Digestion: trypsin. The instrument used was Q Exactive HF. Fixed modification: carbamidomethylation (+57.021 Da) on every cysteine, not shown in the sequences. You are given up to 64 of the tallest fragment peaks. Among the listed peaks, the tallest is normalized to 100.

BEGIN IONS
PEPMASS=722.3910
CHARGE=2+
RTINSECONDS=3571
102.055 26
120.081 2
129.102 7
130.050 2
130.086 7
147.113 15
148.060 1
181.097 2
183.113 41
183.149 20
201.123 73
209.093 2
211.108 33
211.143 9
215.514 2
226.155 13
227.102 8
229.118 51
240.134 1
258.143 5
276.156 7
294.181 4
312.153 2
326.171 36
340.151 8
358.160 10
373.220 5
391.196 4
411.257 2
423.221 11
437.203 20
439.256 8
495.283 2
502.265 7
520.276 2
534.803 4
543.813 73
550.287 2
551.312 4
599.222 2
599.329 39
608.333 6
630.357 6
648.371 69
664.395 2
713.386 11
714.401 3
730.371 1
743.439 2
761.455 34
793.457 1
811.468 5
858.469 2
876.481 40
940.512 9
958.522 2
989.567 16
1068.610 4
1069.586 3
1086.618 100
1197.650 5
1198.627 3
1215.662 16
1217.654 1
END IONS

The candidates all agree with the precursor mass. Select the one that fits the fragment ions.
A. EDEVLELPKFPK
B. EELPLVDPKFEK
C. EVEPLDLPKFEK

C, i.e. EVEPLDLPKFEK.

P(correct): 99%
Ion assignments:
- y9, 1086.618
- a2, 201.123
- y9++, 543.813
- y5, 648.371
- b2, 229.118
- y7, 876.481
- y10-H2O++, 599.329
- internal VEP, 326.171
- y6, 761.455
- b2-H2O, 211.108
- a1, 102.055
- b4-H2O, 437.203
- internal PL-CO, 183.149
- y10, 1215.662
- y8, 989.567
- y1, 147.113
- internal PK, 226.155
- y3, 423.221
- precursor-H2O++, 713.386
- b3, 358.160
- internal PL, 211.143
- internal VEPL, 439.256
- b3-H2O, 340.151
- internal EP, 227.102
- internal PKFE, 502.265
- y1-NH3, 130.086
- y1-H2O, 129.102
- y2, 276.156
- y5-H2O, 630.357
- y10++, 608.333
- y10-H2O, 1197.650
- y2-H2O, 258.143
- internal PKF, 373.220
- y9-H2O++, 534.803
- y9-H2O, 1068.610
- y9-NH3, 1069.586
- y10-NH3, 1198.627
- y8++, 495.283
- y6-H2O, 743.439
- internal EP-H2O, 209.093
- b5-H2O, 550.287
- y7-H2O, 858.469
- immonium F, 120.081